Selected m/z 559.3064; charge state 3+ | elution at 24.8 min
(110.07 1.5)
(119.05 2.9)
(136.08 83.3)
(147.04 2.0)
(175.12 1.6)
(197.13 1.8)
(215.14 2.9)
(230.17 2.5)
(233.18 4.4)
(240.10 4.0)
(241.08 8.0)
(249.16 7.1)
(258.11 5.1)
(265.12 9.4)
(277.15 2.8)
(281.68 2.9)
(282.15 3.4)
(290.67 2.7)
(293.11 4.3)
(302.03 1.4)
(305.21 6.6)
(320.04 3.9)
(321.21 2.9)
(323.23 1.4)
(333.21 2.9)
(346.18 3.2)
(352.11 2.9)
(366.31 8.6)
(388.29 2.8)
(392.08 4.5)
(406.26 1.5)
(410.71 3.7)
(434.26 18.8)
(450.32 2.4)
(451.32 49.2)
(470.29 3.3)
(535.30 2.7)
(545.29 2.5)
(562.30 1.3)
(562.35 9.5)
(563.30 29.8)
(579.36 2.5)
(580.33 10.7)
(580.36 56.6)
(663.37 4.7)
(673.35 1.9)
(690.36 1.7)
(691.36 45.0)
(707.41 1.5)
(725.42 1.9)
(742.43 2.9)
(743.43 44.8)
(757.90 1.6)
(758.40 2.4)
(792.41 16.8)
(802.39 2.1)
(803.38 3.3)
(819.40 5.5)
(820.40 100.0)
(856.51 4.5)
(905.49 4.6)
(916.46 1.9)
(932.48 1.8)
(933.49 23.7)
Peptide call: (tmtpro)-EEQELYQ(deam)K(tmtpro) (0.99)
Backbone bonds with an ion: 7 of 7
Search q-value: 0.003
Protein match: Unconventional myosin-VI (Myo6, Q64331)
Protein positions: 491-498
Order not shown by the fragments: none
Fragment matches: 136.08 Y immonium | 240.10 int EQ-18 | 249.16 int LY-28 | 258.11 int EQ | 265.12 int YQ(deam)-28 | 277.15 int LY | 293.11 int YQ(deam) | 305.21 cleaved tag | 406.26 a1 | 434.26 b1 | 451.32 y1 | 535.30 a2 | 545.29 b2-18 | 562.35 y2-18 | 563.30 b2 | 580.36 y2 | 663.37 a3 | 673.35 b3-18 | 691.36 b3 | 725.42 y3-18 | 743.43 y3 | 792.41 a4 | 802.39 b4-18 | 803.38 b4-17 | 820.40 b4 | 856.51 y4 | 905.49 a5 | 916.46 b5-17 | 933.49 b5

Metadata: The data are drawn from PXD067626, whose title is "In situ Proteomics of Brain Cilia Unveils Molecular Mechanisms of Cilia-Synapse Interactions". Sample from Mus musculus. Digestion protease: trypsin. Fragmentation was done with HCD.